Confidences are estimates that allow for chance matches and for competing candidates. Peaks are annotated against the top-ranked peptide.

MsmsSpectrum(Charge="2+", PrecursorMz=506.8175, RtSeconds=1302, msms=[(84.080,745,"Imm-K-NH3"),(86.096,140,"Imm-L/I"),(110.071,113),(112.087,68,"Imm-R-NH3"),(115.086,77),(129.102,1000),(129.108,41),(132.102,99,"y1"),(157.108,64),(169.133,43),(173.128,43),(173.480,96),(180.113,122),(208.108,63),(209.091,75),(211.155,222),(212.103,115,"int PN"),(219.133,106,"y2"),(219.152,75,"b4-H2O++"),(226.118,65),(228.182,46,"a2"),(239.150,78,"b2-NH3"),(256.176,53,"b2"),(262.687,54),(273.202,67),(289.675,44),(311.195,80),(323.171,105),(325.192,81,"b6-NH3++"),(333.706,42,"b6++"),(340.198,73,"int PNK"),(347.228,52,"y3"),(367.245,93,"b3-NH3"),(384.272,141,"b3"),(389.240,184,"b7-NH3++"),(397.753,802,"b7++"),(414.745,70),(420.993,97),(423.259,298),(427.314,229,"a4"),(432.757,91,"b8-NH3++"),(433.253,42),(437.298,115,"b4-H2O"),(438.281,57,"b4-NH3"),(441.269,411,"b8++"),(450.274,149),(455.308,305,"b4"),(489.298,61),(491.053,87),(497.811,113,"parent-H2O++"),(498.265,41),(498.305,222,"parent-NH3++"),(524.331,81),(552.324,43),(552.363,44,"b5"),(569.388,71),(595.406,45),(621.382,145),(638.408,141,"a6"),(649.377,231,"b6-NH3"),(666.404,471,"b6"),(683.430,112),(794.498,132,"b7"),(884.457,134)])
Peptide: RVKAPNKSL
Match probability: 99%
Molecular formula: C44H81N15O12; Calculated monoisotopic mass: 1011.6189 Da; Precursor mass error: +1.5 ppm; Backbone bonds with an ion: 7 of 8; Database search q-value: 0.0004; Protein: U4/U6.U5 tri-snRNP-associated protein 1 (SART1, O43290); Measured neutral mass: 1011.620 Da

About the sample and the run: The sample was prepared from Homo sapiens. Sample conditions: run type: fraction series; strain: SK-N-MC expressing HLA-A*02:01; material: cells; health: Ewing sarcoma; treatment: interferon gamma; dose: 100 IU/mL; time: 24 h; extract: HLA class I peptides (bb7.2 immunoprecipitation); fraction: 10. Protease: none. Acquired on Orbitrap Fusion with HCD.